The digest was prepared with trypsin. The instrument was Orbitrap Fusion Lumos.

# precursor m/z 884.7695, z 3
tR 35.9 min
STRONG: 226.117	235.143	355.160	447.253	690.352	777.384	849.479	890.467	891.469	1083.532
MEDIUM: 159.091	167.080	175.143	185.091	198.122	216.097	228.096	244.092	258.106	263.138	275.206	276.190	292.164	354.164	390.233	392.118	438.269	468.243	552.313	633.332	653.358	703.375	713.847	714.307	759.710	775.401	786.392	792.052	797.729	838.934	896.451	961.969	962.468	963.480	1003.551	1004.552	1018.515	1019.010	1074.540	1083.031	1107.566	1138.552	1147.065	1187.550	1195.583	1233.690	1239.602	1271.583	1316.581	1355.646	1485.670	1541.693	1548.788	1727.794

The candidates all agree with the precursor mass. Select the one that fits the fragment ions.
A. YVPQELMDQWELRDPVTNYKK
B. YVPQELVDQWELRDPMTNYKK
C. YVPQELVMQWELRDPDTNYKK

YVPQELMDQWELRDPVTNYKK, candidate A.

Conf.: very high, 99%
Fragment assignments:
ion	m/z
y2 +KK	275.206
y3 +Y	438.269
y4 +N	552.313
y5 +T	653.358
y7 +PV	849.479
y10 +LRD	1233.690
y13++ +QWE	838.934
y14++ +D	896.451
y15++ +M	961.969
y16++ +L	1018.515
y17++ +E	1083.031
y18++ +Q	1147.065
y19++ +P	1195.583
b2 +YV	263.138
y18-NH3++	1138.552
a2	235.143
int PQE	355.160
int PQEL	468.243
int PVTNYK	703.375
int PQELMD	714.307
imm(W)	159.091
y15++ isotope	962.468
y16++ isotope	1019.010